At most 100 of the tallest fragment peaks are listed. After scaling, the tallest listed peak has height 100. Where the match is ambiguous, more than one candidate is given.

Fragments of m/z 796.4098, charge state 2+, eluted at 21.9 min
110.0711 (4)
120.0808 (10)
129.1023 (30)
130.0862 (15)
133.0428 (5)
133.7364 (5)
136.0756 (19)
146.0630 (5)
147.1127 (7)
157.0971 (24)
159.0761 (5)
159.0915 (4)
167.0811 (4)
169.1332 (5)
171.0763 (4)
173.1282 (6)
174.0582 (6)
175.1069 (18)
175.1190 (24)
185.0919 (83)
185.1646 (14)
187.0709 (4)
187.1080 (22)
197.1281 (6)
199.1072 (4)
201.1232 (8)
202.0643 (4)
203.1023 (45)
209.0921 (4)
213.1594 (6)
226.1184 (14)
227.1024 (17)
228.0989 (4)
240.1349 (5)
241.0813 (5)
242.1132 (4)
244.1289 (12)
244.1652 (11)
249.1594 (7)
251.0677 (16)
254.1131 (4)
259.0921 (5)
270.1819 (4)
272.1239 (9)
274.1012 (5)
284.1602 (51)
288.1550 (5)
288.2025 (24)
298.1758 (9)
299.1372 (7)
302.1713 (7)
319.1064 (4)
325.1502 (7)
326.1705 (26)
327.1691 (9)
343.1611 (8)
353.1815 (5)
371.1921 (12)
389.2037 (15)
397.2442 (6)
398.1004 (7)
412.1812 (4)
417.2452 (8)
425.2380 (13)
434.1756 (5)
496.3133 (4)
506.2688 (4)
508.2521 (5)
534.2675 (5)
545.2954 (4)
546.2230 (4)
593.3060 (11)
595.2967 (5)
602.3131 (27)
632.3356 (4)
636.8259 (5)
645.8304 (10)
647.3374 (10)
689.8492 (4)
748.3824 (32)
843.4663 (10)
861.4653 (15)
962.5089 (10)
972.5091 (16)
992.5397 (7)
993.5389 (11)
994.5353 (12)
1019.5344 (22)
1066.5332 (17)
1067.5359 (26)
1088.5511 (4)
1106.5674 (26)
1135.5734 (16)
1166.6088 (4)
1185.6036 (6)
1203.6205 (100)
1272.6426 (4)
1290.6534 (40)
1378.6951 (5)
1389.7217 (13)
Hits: {"TTVSPSGTITTEEIR": "almost certain, 99%"}
Precursor error: -3.2 ppm; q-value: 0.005; Observed mass: 1590.805 Da
Peak annotations: {"175.1190": "y1", "288.2025": "y2", "417.2452": "y3", "647.3374": "y5", "748.3824": "y6", "861.4653": "y7", "962.5089": "y8", "1019.5344": "y9", "1106.5674": "y10", "1203.6205": "y11", "602.3131": "y11^2", "1290.6534": "y12", "645.8304": "y12^2", "1389.7217": "y13", "203.1023": "b2", "302.1713": "b3", "389.2037": "b4", "1088.5511": "y10-H2O", "1185.6036": "y11-H2O", "593.3060": "y11-H2O^2", "1272.6426": "y12-H2O", "636.8259": "y12-H2O^2", "185.0919": "b2-H2O", "284.1602": "b3-H2O", "371.1921": "b4-H2O", "175.1069": "a2", "159.0761": "GT internal", "173.1282": "TV-CO internal", "187.1080": "VS internal", "201.1232": "TV internal", "241.0813": "EE-H2O internal", "242.1132": "PSG internal", "254.1131": "SPS-H2O internal", "259.0921": "EE internal", "272.1239": "SPS internal", "288.1550": "TVS internal", "343.1611": "PSGT internal"}

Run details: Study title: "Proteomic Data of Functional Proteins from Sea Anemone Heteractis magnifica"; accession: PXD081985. Experimental condition: organism: Heteractis magnifica; material: tentacle tissue. Peptides were generated by digestion with trypsin. Spectra from Q Exactive, fragmentation method HCD.